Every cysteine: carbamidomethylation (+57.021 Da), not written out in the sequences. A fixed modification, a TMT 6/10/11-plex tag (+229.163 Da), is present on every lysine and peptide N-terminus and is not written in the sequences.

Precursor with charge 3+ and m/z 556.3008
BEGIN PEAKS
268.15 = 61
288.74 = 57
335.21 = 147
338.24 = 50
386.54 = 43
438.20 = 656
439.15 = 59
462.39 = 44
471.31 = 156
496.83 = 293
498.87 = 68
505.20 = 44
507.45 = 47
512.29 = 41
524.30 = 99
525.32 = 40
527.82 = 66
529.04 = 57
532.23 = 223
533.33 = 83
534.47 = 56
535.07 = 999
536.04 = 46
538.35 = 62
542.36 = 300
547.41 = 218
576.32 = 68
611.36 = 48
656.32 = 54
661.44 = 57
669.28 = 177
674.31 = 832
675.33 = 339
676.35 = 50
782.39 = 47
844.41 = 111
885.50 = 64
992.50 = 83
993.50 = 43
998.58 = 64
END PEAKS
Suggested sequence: M[Oxidation]QAVPLLHGEGNR, probability 99%
Mods: oxidation on M1
Calculated mass: 1665.8824 Da
Precursor error: -1.1 ppm
Share of listed intensity explained: 23%
Cleavages seen: 7 of 12
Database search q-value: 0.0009
Protein: Aryl-hydrocarbon-interacting protein-like 1 (Aipl1, Q924K1)
Protein positions: 175-187
Species: Mus musculus
Order not fixed by the main ion series: M1-Q2, P5-L6, G9-E10, G11-R13
Fragment ions:
y6²⁺ 335.21
y9²⁺ 496.83
b2 505.20
y5 532.23
y5 M+1 533.33
b3 576.32
b10²⁺ 661.44
y6 669.28
y7 782.39
b6 885.50
y9 992.50
y9 M+1 993.50
b7 998.58

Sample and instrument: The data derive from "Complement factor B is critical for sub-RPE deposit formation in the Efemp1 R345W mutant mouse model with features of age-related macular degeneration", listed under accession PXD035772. Organism of origin: Mus musculus. Enzyme: trypsin. Instrument and fragmentation method: Orbitrap Fusion Lumos, CID. Fragment m/z values are accurate only to about 0.5.